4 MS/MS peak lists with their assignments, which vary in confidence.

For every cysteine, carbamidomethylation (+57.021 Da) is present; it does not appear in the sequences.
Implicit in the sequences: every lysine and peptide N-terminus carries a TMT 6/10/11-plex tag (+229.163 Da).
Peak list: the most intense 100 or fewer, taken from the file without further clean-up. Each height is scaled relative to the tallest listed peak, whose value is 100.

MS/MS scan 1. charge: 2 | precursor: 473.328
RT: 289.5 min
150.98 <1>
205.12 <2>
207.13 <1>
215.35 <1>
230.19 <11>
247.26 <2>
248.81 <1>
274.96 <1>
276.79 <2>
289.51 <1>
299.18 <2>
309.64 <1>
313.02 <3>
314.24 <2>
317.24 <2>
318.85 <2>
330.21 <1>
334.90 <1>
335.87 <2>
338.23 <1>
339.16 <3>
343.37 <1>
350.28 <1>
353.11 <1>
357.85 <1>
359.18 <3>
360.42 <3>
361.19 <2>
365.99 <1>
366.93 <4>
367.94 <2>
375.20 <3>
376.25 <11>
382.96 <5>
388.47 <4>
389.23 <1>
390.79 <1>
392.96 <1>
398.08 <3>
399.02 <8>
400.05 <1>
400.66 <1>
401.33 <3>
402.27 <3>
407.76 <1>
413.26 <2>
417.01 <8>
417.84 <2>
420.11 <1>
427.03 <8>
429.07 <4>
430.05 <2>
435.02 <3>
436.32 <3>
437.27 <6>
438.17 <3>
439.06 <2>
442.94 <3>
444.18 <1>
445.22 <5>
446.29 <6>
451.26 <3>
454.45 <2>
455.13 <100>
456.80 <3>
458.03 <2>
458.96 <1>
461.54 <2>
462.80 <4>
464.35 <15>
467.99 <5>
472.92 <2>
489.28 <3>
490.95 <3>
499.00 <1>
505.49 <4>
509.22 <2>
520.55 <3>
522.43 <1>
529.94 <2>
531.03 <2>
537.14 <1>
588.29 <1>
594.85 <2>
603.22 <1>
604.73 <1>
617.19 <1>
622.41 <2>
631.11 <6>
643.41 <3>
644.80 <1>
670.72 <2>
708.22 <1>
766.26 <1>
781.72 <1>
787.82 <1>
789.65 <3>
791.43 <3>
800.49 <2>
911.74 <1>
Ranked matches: not identified

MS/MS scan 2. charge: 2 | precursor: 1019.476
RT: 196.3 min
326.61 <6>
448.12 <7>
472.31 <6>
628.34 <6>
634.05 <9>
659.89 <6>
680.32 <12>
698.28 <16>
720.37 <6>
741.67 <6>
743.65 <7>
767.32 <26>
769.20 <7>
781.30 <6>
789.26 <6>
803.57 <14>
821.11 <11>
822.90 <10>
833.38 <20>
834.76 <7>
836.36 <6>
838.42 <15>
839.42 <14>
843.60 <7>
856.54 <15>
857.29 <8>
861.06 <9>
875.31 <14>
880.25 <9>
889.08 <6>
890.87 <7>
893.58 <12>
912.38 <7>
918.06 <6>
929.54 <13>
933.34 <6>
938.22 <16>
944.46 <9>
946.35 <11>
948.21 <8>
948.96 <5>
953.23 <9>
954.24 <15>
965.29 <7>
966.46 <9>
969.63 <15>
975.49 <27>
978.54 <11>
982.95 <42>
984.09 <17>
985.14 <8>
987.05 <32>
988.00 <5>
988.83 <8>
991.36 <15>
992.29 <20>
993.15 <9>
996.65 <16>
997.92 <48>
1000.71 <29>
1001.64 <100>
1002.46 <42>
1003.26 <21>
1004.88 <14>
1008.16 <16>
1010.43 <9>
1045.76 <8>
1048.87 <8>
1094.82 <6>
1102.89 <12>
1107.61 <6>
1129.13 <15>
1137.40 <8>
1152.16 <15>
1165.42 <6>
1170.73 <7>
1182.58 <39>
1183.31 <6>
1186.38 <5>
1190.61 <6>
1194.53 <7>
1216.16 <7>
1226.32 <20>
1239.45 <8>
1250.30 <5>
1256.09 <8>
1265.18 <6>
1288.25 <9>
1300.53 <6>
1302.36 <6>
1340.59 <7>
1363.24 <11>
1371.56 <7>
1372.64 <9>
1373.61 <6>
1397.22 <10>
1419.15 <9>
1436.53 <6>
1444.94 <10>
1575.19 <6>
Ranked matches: no confident match

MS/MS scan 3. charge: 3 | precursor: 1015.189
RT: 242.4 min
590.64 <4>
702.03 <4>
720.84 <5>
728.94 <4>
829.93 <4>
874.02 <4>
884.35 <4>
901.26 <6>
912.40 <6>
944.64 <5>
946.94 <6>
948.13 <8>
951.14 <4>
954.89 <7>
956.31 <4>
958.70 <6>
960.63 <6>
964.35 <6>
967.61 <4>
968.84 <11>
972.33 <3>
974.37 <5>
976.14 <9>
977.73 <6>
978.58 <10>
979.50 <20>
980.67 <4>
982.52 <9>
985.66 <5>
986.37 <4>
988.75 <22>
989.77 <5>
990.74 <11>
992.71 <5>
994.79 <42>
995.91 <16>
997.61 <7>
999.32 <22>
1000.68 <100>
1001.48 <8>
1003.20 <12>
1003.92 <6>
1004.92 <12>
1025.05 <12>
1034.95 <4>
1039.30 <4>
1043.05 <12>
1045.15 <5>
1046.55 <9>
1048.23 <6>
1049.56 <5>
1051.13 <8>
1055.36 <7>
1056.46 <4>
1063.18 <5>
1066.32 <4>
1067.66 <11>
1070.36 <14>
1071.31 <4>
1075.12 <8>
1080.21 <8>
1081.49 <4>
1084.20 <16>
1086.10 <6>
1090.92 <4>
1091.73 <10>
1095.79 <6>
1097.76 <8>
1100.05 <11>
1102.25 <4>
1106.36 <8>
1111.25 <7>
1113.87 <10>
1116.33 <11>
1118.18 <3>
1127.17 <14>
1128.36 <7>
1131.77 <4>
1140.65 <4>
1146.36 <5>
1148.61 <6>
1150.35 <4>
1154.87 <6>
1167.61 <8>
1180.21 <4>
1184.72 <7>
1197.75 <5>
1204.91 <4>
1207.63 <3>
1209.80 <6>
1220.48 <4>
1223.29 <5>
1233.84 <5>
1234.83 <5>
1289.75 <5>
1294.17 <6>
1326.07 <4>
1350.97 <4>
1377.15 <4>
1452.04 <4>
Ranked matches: none found

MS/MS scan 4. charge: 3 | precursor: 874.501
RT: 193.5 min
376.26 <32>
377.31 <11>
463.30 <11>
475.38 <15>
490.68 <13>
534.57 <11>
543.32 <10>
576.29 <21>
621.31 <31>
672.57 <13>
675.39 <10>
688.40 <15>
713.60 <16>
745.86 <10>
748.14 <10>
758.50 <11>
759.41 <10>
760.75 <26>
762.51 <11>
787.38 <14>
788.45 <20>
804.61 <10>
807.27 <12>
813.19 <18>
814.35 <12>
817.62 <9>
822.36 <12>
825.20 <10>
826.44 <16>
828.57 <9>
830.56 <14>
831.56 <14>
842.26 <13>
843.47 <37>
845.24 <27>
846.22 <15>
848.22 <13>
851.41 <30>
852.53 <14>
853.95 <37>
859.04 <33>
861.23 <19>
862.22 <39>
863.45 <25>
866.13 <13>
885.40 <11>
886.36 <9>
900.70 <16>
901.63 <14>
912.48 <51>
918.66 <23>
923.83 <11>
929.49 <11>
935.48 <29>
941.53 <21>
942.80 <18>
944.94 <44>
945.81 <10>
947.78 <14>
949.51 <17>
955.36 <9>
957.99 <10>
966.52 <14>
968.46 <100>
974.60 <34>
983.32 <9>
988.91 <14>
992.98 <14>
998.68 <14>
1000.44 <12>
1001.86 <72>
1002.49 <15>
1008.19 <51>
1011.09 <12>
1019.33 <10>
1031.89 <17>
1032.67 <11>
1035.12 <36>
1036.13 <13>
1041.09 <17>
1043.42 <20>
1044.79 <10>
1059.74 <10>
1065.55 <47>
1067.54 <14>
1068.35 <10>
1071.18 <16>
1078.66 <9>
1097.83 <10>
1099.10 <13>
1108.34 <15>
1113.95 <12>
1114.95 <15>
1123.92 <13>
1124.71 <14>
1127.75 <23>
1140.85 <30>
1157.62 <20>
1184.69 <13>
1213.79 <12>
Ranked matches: {"IVITGDADIDHDQVLVQAIK": "50%"}
Peak annotations:
y1: 376.26
y1 13C: 377.31
y4: 688.40
b5: 713.60
y11^2 or b12^2: 748.14
y5: 787.38
y12^2: 804.61
b6: 828.57
y13^2: 862.22
y6: 900.70
y15^2: 955.36
b19^2: 1123.92
y8 or b9: 1127.75

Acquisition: The material is from Rattus norvegicus. The sample: strain: Han Wistar (RjHan:WI); time: 12 weeks on diet; diet: CDAA and CSAA animals mixed in one TMT plex. The protease used was trypsin. MS instrument: Orbitrap Fusion Lumos | fragmentation: CID. Fragment tolerance: 0.5 m/z.